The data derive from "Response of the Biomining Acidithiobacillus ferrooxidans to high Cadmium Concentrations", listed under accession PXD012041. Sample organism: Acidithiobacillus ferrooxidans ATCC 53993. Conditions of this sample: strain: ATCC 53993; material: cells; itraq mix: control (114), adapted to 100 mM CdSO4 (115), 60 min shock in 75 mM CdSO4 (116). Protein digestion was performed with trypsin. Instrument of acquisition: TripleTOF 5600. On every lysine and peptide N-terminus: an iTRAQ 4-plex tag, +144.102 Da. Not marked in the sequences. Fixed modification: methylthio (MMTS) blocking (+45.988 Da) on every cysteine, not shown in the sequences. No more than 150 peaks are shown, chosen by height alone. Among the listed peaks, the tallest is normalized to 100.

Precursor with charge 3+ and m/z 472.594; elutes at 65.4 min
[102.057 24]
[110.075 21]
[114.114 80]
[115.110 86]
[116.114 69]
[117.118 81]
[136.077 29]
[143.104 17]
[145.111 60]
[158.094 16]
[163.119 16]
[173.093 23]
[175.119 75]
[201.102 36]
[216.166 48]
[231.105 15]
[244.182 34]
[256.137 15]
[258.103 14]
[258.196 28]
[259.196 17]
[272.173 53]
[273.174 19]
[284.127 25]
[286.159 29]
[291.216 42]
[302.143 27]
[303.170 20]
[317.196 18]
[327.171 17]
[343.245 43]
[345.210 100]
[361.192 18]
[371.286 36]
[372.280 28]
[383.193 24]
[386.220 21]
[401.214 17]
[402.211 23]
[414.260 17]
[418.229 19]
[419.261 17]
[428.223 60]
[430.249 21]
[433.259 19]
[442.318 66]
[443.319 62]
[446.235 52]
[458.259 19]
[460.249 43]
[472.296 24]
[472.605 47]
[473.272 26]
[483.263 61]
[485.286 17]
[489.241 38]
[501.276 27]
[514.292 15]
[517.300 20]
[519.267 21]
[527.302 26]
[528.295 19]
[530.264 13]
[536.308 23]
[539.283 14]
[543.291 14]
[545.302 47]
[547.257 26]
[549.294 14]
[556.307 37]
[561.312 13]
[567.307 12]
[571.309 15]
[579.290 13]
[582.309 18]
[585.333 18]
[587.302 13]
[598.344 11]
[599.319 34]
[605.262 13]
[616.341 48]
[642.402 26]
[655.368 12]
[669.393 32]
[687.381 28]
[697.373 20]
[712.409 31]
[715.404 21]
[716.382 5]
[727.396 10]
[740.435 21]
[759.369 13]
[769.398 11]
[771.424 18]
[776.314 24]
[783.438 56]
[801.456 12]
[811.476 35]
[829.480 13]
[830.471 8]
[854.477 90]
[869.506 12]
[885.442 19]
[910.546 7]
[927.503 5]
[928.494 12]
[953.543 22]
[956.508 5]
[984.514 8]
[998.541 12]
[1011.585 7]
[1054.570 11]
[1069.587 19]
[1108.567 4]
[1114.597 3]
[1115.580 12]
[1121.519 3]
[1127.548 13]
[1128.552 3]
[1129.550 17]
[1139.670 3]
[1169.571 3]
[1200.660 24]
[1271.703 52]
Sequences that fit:
- AETVAALRDGLR: probable
Modifications: only the fixed ones | Chemical formula: C57[13C]3H106N19[15N]O19 | Theoretical neutral mass: 1414.8014 Da | Bonds covered: 8 of 11 | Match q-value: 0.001 | Source protein: Lysine--tRNA ligase (lysS, A0A2W1K6D1) | Protein positions: 178-189 | Species: Acidithiobacillus ferrooxidans | Neutral mass: 1414.760 Da
Peak assignments: {"114.114": "reporter ion", "115.110": "reporter ion", "116.114": "reporter ion", "117.118": "reporter ion", "158.094": "y1-NH3", "175.119": "y1", "317.196": "a2", "428.223": "b3-H2O", "446.235": "b3", "460.249": "y4", "472.605": "precursor³⁺", "527.302": "b4-H2O", "536.308": "b9²⁺", "545.302": "b4", "556.307": "b10-NH3²⁺", "598.344": "y5-H2O", "599.319": "y5-NH3", "616.341": "b5", "687.381": "b6", "712.409": "y6-NH3", "783.438": "y7-NH3", "854.477": "y8-NH3", "953.543": "y9-NH3", "1054.570": "b9-NH3", "1200.660": "y11"}